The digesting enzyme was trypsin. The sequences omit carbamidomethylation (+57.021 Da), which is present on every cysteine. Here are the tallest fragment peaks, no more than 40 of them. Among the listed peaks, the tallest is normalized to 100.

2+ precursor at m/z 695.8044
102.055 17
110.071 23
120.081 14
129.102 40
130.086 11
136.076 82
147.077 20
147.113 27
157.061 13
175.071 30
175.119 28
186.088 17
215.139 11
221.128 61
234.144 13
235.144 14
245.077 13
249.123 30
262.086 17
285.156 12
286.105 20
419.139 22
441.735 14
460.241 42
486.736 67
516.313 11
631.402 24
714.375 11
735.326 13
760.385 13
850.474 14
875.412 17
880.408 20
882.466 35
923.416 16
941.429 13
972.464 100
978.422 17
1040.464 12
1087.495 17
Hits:
#1 SSEDPN[Deamidated]EDIVER - confident
Calculated monoisotopic mass: 1389.5896 Da | Cleavages seen: 7 of 11 | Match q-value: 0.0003 | Protein: Immunoglobulin J chain (JCHAIN, P01591) | Species: Homo sapiens | Residues whose order the peaks leave open: E7-D8, I9-E11
Matched peaks: 175.119 -> y1, 516.313 -> y4, 760.385 -> y6, 875.412 -> y7, 972.464 -> y8, 486.736 -> y8(2+), 1087.495 -> y9, 175.071 -> b2, 419.139 -> b4, 157.061 -> b2-18, 286.105 -> b3-18, 147.077 -> a2, 102.055 -> Imm-E